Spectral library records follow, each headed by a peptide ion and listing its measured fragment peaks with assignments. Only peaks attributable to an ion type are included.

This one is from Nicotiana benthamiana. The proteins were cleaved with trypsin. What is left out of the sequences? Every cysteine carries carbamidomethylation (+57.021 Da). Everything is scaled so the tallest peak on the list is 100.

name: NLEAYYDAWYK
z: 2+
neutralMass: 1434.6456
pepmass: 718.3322
[357.1750, 39.50] <b3>
[428.2130, 23.55] <b4>
[496.2550, 46.73] <y3>
[536.2160, 21.37] <internal-YDAW>
[567.2850, 26.81] <y4>
[682.3250, 26.81] <y5>
[709.3170, 44.56] <precursor-H2O++>
[845.3980, 14.49] <y6>
[869.3750, 21.37] <b7>
[1008.4400, 100.00] <y7>
[1079.4790, 85.89] <y8>
[1190.4980, 20.29] <y9-H2O>
[1208.5240, 27.91] <y9>
Probability correct: 99%

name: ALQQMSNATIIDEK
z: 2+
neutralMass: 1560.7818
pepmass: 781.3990
[370.2040, 9.91] <internal-LQQ>
[373.1660, 7.28] <y3-H2O>
[391.1810, 11.80] <y3>
[413.2470, 7.72] <a4>
[441.2420, 27.91] <b4>
[572.2860, 7.72] <b5>
[616.3050, 17.33] <y11-H2O++>
[625.3010, 6.26] <y11++>
[659.3180, 7.57] <b6>
[680.8140, 13.04] <y12-NH3++>
[718.3930, 32.62] <y6>
[772.8850, 6.34] <precursor-NH3++>
[789.4320, 28.54] <y7>
[903.4770, 8.96] <y8>
[973.4940, 7.28] <y9-NH3>
[990.5090, 100.00] <y9>
[1121.5460, 15.44] <y10>
[1122.5570, 16.25] <y10 isotope>
[1249.6060, 11.00] <y11>
[1359.6600, 42.82] <y12-H2O>
[1377.6630, 44.58] <y12>
Probability correct: 99%

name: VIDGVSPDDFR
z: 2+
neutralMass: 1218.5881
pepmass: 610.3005
[322.1850, 17.68] <y2>
[385.2010, 11.35] <b4>
[552.2460, 6.79] <y4>
[601.7910, 2.88] <precursor-NH3++>
[649.2940, 55.42] <y5>
[719.2900, 10.88] <y6-NH3>
[736.3300, 81.40] <y6>
[875.3860, 3.35] <y8-NH3>
[892.4140, 50.98] <y8>
[1007.4450, 100.00] <y9>
Probability correct: 99%